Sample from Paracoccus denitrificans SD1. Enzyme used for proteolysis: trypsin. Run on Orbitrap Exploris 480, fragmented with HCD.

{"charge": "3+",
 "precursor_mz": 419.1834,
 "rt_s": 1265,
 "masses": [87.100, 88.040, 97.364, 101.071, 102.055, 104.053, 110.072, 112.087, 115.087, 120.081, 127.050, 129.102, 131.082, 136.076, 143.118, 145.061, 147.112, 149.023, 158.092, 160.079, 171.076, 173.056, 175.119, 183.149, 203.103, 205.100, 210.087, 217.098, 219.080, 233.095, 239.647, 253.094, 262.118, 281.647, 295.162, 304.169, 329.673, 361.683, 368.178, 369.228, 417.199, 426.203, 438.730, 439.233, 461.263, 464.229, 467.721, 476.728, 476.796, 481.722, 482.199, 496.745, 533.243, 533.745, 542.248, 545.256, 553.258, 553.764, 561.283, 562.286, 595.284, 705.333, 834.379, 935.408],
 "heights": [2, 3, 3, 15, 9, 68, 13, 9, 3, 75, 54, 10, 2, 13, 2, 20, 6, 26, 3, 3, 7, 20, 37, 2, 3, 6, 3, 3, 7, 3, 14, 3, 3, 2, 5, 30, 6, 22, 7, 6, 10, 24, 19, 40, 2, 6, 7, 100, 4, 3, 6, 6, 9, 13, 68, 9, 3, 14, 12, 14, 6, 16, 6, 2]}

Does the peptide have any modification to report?
No, there is none to report.

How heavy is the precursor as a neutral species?
1254.528 Da; that is (m/z − 1.00728) times 3.

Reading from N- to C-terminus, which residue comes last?
R = arginine.

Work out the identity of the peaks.
175.119 y1
239.647 y3 2+
304.169 y4 2+
361.683 y5 2+
426.203 y6 2+
476.728 y7 2+
542.248 y8 2+
173.056 b2
158.092 y1-NH3
461.263 y3-NH3
295.162 y4-H2O 2+
705.333 y5-NH3
834.379 y6-NH3
417.199 y6-H2O 2+
467.721 y7-H2O 2+
533.243 y8-H2O 2+
145.061 a2
205.100 internal-MT-CO
233.095 internal-MT
88.040 D immonium
102.055 E immonium
104.053 M immonium
112.087 R-NH3 immonium
120.081 F immonium

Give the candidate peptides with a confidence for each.
GDMTEDEFRR
Confidence: 99%
Competing matches: n/a

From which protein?
Replicative DNA helicase (Pden_4469, A1BAI9), residues 297 to 306.

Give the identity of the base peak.
The ion y7 2+ gives the peak at m/z 476.728; it corresponds to the last 7 residues (TEDEFRR), charge 2+.